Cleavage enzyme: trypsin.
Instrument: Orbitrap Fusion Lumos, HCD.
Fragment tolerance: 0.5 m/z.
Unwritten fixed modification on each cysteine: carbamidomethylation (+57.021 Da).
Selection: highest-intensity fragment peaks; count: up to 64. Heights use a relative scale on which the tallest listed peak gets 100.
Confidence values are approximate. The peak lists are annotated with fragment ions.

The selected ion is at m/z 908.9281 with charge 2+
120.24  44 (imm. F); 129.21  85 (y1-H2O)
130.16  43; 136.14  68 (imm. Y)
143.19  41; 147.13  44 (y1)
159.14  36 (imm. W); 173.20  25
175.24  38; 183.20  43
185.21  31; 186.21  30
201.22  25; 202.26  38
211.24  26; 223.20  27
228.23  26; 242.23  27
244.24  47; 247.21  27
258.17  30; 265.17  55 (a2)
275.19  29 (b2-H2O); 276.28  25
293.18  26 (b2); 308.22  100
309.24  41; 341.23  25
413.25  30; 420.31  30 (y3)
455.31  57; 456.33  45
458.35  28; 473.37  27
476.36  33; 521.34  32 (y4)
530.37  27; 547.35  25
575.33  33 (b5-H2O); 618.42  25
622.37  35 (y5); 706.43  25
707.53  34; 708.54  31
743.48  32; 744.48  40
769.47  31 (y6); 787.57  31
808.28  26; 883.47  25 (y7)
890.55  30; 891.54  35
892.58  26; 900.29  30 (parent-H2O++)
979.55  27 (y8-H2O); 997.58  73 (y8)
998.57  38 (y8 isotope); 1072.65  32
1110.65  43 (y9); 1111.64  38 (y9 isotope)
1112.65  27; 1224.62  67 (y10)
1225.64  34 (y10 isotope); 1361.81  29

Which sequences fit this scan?
EYSNVNINNFTTSWK - 99%